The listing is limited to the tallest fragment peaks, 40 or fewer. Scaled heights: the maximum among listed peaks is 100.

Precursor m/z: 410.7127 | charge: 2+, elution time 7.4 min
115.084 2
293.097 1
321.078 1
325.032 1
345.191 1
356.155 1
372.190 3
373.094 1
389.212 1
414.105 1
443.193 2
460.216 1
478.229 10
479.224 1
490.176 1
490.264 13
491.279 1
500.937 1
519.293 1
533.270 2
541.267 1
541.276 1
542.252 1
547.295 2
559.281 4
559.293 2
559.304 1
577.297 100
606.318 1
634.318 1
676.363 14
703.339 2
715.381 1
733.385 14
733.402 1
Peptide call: SGVSTRDV (confident, 99%)
Mods: none; Elemental formula: C32H57N11O14; Error: +2.7 ppm; Intensity explained: 79%; Species: Mus musculus; Measured neutral mass: 819.411 Da; Stretches of unproven order: R6-D7
Peak annotations:
m/z 345.19: internal STR
m/z 372.19: y3-NH3
m/z 389.21: y3
m/z 460.22: internal STRD
m/z 490.26: y4
m/z 559.28: y5-H2O
m/z 577.30: y5
m/z 676.36: y6
m/z 703.34: b7
m/z 715.38: y7-H2O
m/z 733.39: y7

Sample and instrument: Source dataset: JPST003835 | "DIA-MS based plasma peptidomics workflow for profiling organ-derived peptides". The sample originates from Mus musculus. Recorded for this sample: material: plasma; extract: endogenous peptide extract. The experiment did not involve protease digestion of the sample. These spectra were measured on timsTOF HT.